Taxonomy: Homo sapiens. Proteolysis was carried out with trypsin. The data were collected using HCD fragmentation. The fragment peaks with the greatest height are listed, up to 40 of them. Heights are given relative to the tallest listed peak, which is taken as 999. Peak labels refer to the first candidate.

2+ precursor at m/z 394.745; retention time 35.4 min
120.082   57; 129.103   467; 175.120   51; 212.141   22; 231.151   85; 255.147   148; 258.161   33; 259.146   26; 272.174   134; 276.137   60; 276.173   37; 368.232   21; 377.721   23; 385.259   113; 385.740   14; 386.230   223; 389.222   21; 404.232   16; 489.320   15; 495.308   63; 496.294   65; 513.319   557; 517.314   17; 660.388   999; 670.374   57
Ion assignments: {"175.120": "y1", "272.174": "y2", "385.259": "y3", "513.319": "y4", "660.388": "y5", "276.173": "b2", "404.232": "b3", "517.314": "b4", "255.147": "y2-NH3", "368.232": "y3-NH3", "495.308": "y4-H2O", "496.294": "y4-NH3", "258.161": "b2-H2O", "259.146": "b2-NH3", "489.320": "a4", "385.740": "p-H2O++", "386.230": "p-NH3++", "276.137": "internal-FQ", "389.222": "internal-FQI", "120.082": "imm F"}
Putative IDs: {"KFQIPR": "firm"}
Modifications: none
Matched intensity: 80%
Bonds covered: 5 of 5
Protein's organism: Homo sapiens
Observed mass: 787.475 Da
Order taken from the database: none